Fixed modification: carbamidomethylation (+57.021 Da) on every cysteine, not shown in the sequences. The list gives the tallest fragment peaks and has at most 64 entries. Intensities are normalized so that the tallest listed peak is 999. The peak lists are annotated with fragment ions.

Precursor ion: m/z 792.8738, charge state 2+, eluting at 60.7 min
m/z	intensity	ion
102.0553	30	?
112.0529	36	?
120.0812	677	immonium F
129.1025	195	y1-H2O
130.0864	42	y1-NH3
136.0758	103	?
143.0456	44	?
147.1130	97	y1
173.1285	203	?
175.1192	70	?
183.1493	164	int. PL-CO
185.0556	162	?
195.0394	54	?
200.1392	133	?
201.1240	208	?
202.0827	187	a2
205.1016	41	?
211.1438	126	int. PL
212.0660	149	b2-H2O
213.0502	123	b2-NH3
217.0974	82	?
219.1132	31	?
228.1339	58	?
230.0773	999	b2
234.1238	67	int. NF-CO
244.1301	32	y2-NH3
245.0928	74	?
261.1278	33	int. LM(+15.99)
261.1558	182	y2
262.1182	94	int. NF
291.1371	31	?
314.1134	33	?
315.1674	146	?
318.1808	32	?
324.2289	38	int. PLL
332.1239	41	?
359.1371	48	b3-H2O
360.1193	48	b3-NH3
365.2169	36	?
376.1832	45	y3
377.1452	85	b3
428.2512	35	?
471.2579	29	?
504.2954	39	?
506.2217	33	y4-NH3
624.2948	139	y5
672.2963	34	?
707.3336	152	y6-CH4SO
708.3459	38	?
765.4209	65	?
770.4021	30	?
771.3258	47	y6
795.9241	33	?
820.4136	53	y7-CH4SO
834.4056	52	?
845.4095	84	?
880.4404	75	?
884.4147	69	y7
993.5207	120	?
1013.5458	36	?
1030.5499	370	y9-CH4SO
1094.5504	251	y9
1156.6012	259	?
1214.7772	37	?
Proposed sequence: DNFNPLLM(+15.99)TFDNK [99%]
Chemical formula: C70H105N17O23S; Monoisotopic mass: 1583.7290 Da; Mass error: +2.6 ppm; Explained intensity: 63%; Backbone bonds with an ion: 9 of 12; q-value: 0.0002; Source protein: Peptidase S9 prolyl oligopeptidase active sitedomain-containing protein (TPE_2272, S6A4T1); Position in protein: 227-239; Precursor neutral mass: 1583.733 Da

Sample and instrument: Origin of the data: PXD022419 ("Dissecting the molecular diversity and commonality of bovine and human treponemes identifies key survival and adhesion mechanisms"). Sample conditions: organism: Treponema pedis; material: cell pellet. Peptides were generated by digestion with trypsin. Data acquired on Q Exactive.